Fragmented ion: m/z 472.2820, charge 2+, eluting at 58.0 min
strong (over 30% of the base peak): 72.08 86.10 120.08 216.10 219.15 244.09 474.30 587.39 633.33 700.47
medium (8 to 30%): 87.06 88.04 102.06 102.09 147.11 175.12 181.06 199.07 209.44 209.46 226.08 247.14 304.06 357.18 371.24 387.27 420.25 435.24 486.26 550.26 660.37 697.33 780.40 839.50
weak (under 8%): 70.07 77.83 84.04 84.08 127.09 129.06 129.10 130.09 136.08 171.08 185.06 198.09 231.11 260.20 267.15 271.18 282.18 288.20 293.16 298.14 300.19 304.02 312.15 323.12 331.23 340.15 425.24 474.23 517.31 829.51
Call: NELLSVLR, 0.98
Mods: none
Calculated monoisotopic mass: 942.5498 Da
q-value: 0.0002
Observed mass: 942.549 Da
Order taken from the database: none
Peaks accounted for:
y1: 175.12
y2: 288.20
y3: 387.27
y4: 474.30
y5: 587.39
y6: 700.47
y7: 829.51
b2: 244.09
b3: 357.18
y2-NH3: 271.18
b2-H2O: 226.08
b3-NH3: 340.15
a1: 87.06
a2: 216.10
LSV-H2O internal: 282.18
LSV internal: 300.19
immonium V: 72.08
immonium E-H2O: 84.04
immonium L/I: 86.10
immonium E: 102.06

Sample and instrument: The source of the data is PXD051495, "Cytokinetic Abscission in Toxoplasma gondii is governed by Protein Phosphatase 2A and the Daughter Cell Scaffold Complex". Derived from Toxoplasma gondii. Proteins were cut into peptides with trypsin. Acquisition instrument: Q Exactive HF.